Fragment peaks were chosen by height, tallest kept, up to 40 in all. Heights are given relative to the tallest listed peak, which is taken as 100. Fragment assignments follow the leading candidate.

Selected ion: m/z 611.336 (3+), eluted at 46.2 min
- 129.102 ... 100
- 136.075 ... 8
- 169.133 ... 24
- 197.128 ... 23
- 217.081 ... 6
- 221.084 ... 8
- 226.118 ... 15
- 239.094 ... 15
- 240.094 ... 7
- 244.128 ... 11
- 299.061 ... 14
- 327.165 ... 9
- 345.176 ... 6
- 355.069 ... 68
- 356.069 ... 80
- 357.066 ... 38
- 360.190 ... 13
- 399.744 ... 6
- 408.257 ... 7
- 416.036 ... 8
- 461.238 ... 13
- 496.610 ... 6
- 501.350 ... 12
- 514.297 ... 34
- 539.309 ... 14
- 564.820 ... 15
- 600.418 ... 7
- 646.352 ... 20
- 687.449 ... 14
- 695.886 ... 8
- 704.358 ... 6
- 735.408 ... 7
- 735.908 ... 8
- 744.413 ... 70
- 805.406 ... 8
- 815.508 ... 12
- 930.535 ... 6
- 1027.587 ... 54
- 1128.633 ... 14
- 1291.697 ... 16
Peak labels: 501.350 [y4], 600.418 [y5 +V], 687.449 [y6 +S], 815.508 [y7 +Q], 408.257 [y7^2], 930.535 [y8 +D], 1027.587 [y9 +P], 514.297 [y9^2], 1128.633 [y10 +T], 564.820 [y10^2], 1291.697 [y11 +Y], 646.352 [y11^2], 695.886 [y12^2 +V], 744.413 [y13^2 +P], 496.610 [y13^3], 539.309 [y14^3 +K], 217.081 [b2 +TD], 345.176 [b3 +K], 704.358 [b6 +PVY], 805.406 [b7 +T], 399.744 [y7-17^2], 735.408 [y13-18^2], 327.165 [b3-18], 169.133 [int PV-28], 197.128 [int PV], 244.128 [int DK], 360.190 [int PVY], 461.238 [int PVYT], 136.075 [Imm-Y], 735.908 [y13-18^2 isotope]
Proposed sequence: TDKPVYTPDQSVKVRV
How sure: almost certain, 99%
Monoisotopic mass: 1830.9840 Da
Intensity explained: 57%
Observed mass: 1830.986 Da
Order taken from the database: T1-D2, K13-V16

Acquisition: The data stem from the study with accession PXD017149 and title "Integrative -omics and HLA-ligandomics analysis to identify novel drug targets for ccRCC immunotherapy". The sample was obtained from Homo sapiens. The samples were not digested with a protease. How were the spectra acquired? On LTQ Orbitrap, using HCD.